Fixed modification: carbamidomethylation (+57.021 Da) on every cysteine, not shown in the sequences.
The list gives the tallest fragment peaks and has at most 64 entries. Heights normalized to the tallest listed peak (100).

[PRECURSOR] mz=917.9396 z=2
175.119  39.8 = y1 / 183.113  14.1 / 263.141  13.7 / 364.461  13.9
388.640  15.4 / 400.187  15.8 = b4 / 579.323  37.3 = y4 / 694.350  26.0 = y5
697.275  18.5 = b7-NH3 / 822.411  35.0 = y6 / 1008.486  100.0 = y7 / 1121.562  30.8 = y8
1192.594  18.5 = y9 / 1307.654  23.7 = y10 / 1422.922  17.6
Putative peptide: LGDNQDALWQDYLQR
Assignment confidence: 99%
Mods: none | Theoretical neutral mass: 1833.8646 Da | Intensity explained: 82% | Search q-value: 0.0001 | Protein match: DUF971 domain-containing protein (H16_A0444, Q0KEH7) | Protein's organism: Cupriavidus necator | Residues whose order the peaks leave open: L1-N4, Y12-Q14

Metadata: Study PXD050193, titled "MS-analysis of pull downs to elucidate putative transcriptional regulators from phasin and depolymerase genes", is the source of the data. Biological source: Cupriavidus necator H16. Sample details: strain: Re2058/pCB113 (derived from H16); material: promoter pull-down eluate from crude protein extract; medium: mineral salts medium with canola oil and urea; treatment: promoter DNA pull-down. The protein sample was treated with trypsin for digestion. Acquisition instrument: Q Exactive HF. Fragment peaks have been charge-reduced to 1+ wherever their charge could be determined.